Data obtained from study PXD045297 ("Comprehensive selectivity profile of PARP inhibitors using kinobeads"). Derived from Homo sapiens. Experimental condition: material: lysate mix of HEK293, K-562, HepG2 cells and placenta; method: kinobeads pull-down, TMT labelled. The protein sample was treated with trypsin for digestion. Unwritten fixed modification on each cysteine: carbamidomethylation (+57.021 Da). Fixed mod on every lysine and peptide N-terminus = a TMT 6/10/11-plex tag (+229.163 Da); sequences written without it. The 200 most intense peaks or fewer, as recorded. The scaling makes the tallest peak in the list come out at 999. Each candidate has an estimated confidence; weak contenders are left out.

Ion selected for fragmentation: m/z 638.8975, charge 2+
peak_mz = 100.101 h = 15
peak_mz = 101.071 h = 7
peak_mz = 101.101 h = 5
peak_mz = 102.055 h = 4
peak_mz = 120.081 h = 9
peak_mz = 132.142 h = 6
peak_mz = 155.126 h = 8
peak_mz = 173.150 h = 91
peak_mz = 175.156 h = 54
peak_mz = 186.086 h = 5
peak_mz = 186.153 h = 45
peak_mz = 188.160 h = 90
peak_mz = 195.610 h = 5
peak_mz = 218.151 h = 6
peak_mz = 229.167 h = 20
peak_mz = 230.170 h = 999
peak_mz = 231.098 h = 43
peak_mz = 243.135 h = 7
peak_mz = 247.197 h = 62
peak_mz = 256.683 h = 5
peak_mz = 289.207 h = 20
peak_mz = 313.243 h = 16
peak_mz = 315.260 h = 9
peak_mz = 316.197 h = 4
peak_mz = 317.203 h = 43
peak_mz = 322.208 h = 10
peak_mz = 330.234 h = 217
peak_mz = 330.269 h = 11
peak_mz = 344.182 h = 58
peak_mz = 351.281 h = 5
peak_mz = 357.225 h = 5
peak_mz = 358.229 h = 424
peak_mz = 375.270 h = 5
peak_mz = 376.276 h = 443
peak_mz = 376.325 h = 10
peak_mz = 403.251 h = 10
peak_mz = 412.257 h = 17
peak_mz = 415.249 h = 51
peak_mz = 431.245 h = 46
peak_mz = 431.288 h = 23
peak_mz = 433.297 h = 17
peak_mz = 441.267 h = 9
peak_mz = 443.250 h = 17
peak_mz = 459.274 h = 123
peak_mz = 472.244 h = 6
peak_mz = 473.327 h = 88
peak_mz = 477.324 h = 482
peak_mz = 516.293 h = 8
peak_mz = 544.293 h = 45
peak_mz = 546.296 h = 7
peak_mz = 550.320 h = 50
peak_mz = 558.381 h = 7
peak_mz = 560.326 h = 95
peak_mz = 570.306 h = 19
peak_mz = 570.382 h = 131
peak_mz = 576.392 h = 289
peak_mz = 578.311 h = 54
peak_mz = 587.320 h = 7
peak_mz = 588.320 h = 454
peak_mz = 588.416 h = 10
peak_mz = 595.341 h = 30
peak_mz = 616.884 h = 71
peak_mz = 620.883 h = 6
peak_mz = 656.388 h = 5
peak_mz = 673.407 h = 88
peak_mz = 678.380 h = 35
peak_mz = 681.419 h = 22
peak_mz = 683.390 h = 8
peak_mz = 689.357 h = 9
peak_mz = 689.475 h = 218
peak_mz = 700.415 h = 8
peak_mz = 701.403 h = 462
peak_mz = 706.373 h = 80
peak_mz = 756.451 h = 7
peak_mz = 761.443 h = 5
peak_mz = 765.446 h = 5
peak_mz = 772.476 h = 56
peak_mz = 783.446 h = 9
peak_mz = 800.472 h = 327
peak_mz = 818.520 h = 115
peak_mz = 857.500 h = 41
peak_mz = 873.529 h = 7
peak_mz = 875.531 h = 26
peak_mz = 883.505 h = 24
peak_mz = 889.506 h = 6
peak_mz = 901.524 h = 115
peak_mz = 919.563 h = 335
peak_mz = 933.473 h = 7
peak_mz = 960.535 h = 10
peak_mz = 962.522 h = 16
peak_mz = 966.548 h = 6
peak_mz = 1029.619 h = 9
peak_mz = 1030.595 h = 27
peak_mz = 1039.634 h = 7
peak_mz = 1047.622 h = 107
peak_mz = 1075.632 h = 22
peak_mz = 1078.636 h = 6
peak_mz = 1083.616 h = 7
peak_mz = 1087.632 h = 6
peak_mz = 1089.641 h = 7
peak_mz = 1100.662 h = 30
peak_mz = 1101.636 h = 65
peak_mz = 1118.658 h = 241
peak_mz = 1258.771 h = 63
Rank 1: QTELVTK
Confidence: secure
Modifications: only the fixed ones
Formula: C51[13C]8H103N11[15N]2O17
Calculated monoisotopic mass: 1275.7804 Da
Mass error: +0.0 ppm
Backbone bonds with an ion: 6 of 6
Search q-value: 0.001
From protein: Tyrosine-protein kinase Yes (YES1, P07947)
Location: 462-468
Species: Homo sapiens
Observed mass: 1275.780 Da
Termini: one end was not made by the enzyme
Fragment assignments: 101.071 -> immonium Q | 102.055 -> immonium E | 230.170 -> intact tag | 231.098 -> internal-TE | 243.135 -> internal-EL | 330.234 -> a1 | 344.182 -> internal-TEL | 358.229 -> b1 | 376.276 -> y1 | 441.267 -> b2-H2O | 443.250 -> internal-TELV | 459.274 -> b2 | 477.324 -> y2 | 558.381 -> y3-H2O | 560.326 -> a3 | 570.306 -> b3-H2O | 576.392 -> y3 | 588.320 -> b3 | 673.407 -> a4 | 683.390 -> b4-H2O | 689.475 -> y4 | 701.403 -> b4 | 772.476 -> a5 | 783.446 -> b5-NH3 | 800.472 -> b5 | 818.520 -> y5 | 873.529 -> a6 | 883.505 -> b6-H2O | 901.524 -> b6 | 919.563 -> y6